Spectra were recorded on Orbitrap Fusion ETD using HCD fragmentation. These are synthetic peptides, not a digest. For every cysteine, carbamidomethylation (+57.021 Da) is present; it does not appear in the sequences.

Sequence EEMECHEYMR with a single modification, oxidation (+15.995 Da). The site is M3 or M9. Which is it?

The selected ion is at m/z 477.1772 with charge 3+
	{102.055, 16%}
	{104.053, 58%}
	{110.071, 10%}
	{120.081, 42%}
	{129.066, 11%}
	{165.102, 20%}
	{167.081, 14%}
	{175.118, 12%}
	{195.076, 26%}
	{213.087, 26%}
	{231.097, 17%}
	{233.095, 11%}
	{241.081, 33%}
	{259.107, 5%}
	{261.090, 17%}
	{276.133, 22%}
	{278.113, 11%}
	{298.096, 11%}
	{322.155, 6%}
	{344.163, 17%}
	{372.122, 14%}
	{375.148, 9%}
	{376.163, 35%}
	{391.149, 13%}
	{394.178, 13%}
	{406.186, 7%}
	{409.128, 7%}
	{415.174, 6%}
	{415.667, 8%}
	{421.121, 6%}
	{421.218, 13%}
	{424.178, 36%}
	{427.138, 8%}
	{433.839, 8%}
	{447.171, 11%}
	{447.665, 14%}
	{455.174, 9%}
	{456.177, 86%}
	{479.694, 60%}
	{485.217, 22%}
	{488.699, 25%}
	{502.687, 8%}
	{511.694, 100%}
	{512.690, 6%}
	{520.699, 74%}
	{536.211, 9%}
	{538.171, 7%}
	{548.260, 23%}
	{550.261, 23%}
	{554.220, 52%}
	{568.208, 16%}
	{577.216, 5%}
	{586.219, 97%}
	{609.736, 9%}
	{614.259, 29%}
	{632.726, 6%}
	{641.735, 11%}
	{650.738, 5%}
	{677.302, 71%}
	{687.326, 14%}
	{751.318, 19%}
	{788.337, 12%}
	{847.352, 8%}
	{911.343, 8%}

The ion evidence from y(5)++ at 376.163, y(6)++ at 456.177 and y(7)++ at 520.699 matches a modified M9 and not a modification on M3. The modification resides on M9; written in full, EEMECHEYM[Oxidation]R.

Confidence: 99%
What each peak is: a(1)+ (102.055), imm(M) (104.053), imm(H) (110.071), y(1)+ (175.118), a(2)+ (231.097), EM-CO internal (233.095), b(2)-H2O+ (241.081), EM internal (261.090), CH internal (298.096), y(2)+ (322.155), y(5)-CH4SO++ (344.163), b(3)-H2O+ (372.122), y(5)++ (376.163), y(8)+++ (391.149), ECH-H2O internal (409.128), MEC internal (421.121), y(3)-CH4SO+ (421.218), y(6)-CH4SO++ (424.178), ECH internal (427.138), y(6)-H2O++ (447.171), y(6)-NH3++ (447.665), y(6)++ (456.177), y(3)+ (485.217), y(7)-CH4SO++ (488.699), y(7)-H2O++ (511.694), y(7)++ (520.699), y(4)-CH4SO+ (550.261), y(8)-CH4SO++ (554.220), y(8)-H2O++ (577.216), y(8)++ (586.219), y(4)+ (614.259), y(9)-H2O++ (641.735), y(9)++ (650.738), y(5)-CH4SO+ (687.326), y(5)+ (751.318), y(6)-CH4SO+ (847.352), y(6)+ (911.343)